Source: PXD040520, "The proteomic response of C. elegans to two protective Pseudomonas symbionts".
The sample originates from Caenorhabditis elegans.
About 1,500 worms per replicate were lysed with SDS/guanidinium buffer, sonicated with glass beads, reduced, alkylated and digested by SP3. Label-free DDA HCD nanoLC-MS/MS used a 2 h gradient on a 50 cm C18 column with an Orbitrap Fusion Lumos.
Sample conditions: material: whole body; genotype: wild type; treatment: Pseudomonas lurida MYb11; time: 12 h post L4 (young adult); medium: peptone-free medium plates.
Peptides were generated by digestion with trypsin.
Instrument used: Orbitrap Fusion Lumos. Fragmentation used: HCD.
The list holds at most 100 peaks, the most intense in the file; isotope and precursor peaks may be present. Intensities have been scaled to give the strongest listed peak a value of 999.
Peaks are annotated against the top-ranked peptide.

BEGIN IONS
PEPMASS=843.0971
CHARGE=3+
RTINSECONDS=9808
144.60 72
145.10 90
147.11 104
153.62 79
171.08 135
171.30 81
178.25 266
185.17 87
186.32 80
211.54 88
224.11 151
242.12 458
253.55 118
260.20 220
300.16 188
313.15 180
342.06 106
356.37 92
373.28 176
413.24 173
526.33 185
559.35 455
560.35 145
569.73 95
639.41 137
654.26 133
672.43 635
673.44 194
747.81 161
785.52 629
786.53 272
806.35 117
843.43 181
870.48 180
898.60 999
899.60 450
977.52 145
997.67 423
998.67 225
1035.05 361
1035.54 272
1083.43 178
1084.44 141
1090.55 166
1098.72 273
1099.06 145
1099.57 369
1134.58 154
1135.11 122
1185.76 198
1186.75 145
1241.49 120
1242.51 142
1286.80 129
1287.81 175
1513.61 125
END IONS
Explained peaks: y1 at 147.11, b3-H2O at 242.12, y2 at 260.20, int. IGE at 300.16, b4-H2O at 313.15, y3 at 373.28, int. LIGE at 413.24, y5 at 559.35, y5 iso1 at 560.35, y6 at 672.43, y6 iso1 at 673.44, y7 at 785.52, y7 iso1 at 786.53, y17++ at 870.48, y8 at 898.60, y8 iso1 at 899.60, y19++ at 977.52, y9 at 997.67, y9 iso1 at 998.67, y20++ at 1035.05, y20++ iso1 at 1035.54, b11 at 1083.43, y21-NH3++ at 1090.55, y10 at 1098.72, y22++ at 1134.58, y11 at 1185.76, y11 iso1 at 1186.75, b13 at 1241.49, y12 at 1286.80, y12 iso1 at 1287.81, b16-NH3 at 1513.61
Top candidate: ASTAQDDVTGDGTTSTVLLIGELLK, carrying a sodium ion in place of a proton (+21.982 Da) at an undetermined site
ID confidence: highly likely, 90%
Source protein: T-complex protein 1 subunit zeta (cct-6, P46550)